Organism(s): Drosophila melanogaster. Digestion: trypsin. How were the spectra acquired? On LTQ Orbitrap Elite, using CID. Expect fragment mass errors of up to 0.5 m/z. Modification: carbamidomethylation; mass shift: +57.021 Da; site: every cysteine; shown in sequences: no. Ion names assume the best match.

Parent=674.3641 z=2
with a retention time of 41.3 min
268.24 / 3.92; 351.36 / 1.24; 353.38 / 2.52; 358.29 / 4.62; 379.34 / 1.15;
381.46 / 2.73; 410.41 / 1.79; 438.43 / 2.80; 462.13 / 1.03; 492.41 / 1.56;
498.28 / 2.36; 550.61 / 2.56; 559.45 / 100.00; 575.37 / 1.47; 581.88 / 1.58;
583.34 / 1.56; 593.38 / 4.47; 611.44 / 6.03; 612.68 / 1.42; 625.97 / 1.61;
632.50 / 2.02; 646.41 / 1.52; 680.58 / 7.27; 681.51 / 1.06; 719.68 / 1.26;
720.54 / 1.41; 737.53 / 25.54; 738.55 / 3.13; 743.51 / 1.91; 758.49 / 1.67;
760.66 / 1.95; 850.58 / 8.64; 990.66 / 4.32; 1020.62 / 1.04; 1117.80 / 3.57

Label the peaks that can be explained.
358.29 is y3, 680.58 is y6, 737.53 is y7, 850.58 is y8, 1117.80 is y11, 559.45 is y11(2+), 498.28 is b5, 611.44 is b6, 990.66 is b10, 593.38 is b6-H2O, 681.51 is y6 iso1, 738.55 is y7 iso1

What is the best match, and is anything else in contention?
1. TEPGLLGPPQPNK: 99%

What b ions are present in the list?
b5, b6 and b10.

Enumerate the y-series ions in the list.
y3, y6, y7, y8 and y11.

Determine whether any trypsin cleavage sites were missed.
None present.